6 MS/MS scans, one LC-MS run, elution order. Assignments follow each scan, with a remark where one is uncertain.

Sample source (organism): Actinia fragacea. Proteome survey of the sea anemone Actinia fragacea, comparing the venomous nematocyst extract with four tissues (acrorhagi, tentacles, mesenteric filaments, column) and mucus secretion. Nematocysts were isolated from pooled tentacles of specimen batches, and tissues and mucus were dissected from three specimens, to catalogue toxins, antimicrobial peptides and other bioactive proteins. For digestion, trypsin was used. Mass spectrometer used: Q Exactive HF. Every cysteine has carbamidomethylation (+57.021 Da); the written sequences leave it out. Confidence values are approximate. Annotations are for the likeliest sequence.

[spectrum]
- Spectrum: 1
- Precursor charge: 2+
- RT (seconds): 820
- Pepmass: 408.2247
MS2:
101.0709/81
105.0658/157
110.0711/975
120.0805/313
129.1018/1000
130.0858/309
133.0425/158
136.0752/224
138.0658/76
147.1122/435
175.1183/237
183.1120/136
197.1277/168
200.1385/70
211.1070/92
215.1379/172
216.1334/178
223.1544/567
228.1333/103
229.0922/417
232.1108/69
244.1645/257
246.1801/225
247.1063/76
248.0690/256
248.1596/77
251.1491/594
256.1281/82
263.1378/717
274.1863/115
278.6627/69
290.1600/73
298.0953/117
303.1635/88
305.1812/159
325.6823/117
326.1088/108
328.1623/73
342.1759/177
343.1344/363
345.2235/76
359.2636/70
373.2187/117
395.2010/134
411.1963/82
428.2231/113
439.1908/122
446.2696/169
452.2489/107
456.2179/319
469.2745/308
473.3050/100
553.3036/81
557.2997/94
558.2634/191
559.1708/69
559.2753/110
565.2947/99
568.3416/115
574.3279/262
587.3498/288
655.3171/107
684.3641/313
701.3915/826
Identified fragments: -
Leading candidate: unassigned

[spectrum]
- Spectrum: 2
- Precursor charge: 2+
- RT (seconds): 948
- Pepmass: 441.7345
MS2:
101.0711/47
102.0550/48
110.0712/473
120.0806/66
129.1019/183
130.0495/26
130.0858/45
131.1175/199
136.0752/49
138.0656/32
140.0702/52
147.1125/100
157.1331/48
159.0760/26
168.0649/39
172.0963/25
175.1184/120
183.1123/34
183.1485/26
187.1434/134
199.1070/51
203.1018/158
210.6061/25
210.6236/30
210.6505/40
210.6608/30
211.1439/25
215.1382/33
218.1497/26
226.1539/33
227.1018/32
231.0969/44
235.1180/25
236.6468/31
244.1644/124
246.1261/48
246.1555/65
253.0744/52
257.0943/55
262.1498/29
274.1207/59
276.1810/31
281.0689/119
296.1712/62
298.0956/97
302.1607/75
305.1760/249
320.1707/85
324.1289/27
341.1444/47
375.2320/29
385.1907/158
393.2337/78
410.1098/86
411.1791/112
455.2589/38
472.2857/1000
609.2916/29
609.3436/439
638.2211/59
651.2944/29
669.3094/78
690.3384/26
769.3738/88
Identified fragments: 472.2857 = y4+, 110.0712 = imm H, 609.3436 = y5+, 305.1760 = y5++, 385.1907 = y6++, 175.1184 = y1+, 411.1791 = b3+, 298.0956 = int. CH, 769.3738 = y6+, 296.1712 = y5-H2O++, 274.1207 = b2+, 246.1261 = a2+, 455.2589 = y4-NH3+, 236.6468 = y4++, 262.1498 = y2+, 375.2320 = y3+, 690.3384 = b6-H2O+, 183.1485 = int. PL-CO, 211.1439 = int. PL, 235.1180 = int. HP
Leading candidate: LCHPLSR (0.65); else LCHPISR (0.35)
The sequence fits with Ile and with Leu.

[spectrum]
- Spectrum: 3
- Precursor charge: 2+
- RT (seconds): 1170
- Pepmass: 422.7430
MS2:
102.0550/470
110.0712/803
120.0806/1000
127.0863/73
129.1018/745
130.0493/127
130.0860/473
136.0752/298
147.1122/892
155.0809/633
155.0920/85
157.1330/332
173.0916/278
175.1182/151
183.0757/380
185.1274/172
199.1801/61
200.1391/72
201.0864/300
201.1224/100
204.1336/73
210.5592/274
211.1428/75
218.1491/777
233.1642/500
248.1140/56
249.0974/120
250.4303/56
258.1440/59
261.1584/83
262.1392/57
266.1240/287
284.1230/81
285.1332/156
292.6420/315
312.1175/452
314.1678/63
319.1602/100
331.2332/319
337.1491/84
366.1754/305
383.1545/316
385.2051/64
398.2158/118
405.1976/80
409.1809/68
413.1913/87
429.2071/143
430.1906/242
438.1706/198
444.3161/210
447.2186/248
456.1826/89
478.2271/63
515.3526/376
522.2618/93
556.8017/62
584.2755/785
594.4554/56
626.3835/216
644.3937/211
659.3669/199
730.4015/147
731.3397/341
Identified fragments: 147.1122 = y1+, 218.1491 = y2+, 129.1018 = y1-H2O+, 130.0860 = y1-NH3+, 102.0550 = a1+, 312.1175 = b3-H2O+, 183.0757 = b2-H2O+, 515.3526 = y5+, 331.2332 = y3+, 383.1545 = b4-H2O+, 201.0864 = b2+, 173.0916 = a2+, 626.3835 = y6-H2O+, 644.3937 = y6+, 444.3161 = y4+, 201.1224 = y2-NH3+, 200.1391 = y2-H2O+, 385.2051 = int. AEAI, 314.1678 = int. EAI
Leading candidate: EAEAIIAK (0.99)

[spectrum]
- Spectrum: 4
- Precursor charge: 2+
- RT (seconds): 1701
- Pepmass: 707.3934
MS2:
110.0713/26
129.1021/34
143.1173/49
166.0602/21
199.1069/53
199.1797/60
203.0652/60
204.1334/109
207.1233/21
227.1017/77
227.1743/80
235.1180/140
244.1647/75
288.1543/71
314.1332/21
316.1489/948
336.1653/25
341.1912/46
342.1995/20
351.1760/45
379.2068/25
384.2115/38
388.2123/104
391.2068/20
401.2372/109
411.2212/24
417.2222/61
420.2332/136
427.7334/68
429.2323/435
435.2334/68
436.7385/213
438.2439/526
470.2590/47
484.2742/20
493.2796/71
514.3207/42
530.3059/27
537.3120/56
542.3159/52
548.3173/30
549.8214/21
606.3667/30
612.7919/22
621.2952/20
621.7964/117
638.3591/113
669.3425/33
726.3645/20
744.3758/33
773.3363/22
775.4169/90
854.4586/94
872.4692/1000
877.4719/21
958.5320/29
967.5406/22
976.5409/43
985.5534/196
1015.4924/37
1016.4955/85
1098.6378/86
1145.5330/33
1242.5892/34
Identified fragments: -
Leading candidate: no confident match

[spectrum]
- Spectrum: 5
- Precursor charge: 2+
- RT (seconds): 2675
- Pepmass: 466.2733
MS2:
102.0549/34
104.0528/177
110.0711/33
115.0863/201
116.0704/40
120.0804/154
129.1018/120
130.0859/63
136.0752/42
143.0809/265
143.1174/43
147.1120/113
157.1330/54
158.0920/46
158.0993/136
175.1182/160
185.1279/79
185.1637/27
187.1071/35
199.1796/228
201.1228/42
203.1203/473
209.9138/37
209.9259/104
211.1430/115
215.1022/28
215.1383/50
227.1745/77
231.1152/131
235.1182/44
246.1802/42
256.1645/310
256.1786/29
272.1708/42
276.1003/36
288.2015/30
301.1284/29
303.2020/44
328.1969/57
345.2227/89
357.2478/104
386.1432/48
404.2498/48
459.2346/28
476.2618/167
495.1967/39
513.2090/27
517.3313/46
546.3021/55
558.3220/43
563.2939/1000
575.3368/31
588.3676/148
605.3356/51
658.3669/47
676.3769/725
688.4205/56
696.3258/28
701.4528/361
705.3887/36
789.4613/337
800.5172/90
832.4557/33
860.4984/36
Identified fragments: 563.2939 = y5+, 676.3769 = y6+, 789.4613 = y7+, 256.1645 = b3+, 143.0809 = b2+, 199.1796 = int. LL-CO, 115.0863 = a2+, 104.0528 = imm M, 476.2618 = y4+, 175.1182 = y1+, 345.2227 = y3+, 185.1279 = int. AL, 227.1745 = int. LL, 328.1969 = y3-NH3+, 157.1330 = int. AL-CO, 658.3669 = y6-H2O+, 158.0920 = y1-NH3+, 201.1228 = int. LS, 860.4984 = y8+, 276.1003 = int. SMG, 288.2015 = y2+, 459.2346 = y4-NH3+
Leading candidate: AALLSMGIR (0.75)

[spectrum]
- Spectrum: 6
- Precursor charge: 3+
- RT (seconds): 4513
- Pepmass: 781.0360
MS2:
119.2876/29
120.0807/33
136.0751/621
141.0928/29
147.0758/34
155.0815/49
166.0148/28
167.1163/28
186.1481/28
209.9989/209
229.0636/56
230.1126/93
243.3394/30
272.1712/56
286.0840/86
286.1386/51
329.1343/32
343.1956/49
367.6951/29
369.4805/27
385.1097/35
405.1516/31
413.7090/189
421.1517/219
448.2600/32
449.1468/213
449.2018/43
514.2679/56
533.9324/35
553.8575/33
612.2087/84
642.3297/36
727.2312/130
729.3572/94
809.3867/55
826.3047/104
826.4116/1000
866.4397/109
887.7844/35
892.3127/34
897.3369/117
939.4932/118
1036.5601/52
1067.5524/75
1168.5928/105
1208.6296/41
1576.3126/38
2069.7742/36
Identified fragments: 826.4116 = y8+, 136.0751 = imm Y, 421.1517 = a4+, 449.1468 = b4+, 413.7090 = y8++, 727.2312 = b6+, 939.4932 = y9+, 897.3369 = b8+, 1168.5928 = y11+, 826.3047 = b7+, 729.3572 = y7+, 230.1126 = int. TQ, 286.0840 = b3+, 612.2087 = b5+, 1067.5524 = y10+, 514.2679 = y5+, 229.0636 = b2+, 272.1712 = y2+, 809.3867 = y8-NH3+, 286.1386 = int. DVA, 343.1956 = int. ITQ, 449.2018 = int. YDVA, 642.3297 = y6+
Leading candidate: MN(-nh3)GYYDVAYITQIPSQAGNPR (0.70)